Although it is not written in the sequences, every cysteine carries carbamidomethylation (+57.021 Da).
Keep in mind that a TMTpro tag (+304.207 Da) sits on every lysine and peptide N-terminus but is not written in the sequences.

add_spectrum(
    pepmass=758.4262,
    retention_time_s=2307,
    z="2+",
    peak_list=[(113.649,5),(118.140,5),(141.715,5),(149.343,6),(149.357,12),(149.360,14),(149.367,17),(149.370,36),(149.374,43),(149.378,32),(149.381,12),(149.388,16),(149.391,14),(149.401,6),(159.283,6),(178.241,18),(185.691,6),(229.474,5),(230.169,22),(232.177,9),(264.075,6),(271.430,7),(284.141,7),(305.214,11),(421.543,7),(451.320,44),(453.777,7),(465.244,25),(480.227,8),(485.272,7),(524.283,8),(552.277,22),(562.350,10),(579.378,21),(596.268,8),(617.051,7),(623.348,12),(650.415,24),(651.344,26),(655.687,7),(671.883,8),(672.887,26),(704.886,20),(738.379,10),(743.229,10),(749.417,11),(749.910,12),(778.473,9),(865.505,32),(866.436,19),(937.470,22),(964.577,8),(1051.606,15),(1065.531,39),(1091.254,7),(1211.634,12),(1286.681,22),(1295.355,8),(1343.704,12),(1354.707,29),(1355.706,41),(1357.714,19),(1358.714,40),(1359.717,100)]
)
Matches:
1. CSVSQAQK: 99%
Elemental formula: C51[13C]14H112N14[15N]4O20S
Matched intensity: 35%
Bond coverage: 7 of 7
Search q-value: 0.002
Observed mass: 1514.838 Da
Cleavage: one end was not made by the enzyme
Stretches of unproven order: none
Ions assigned: 305.214 (tag ion), 451.320 (y1), 465.244 (b1), 524.283 (a2), 552.277 (b2), 562.350 (y2-NH3), 579.378 (y2), 623.348 (a3), 650.415 (y3), 651.344 (b3), 738.379 (b4), 749.417 (precursor-H2O++), 749.910 (precursor-NH3++), 778.473 (y4), 865.505 (y5), 866.436 (b5), 937.470 (b6), 964.577 (y6), 1051.606 (y7), 1065.531 (b7)

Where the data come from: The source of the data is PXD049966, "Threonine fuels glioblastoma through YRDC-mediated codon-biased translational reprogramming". The sample was taken from Homo sapiens. Cleaved with trypsin. Instrument: Orbitrap Fusion Lumos; fragmentation: HCD.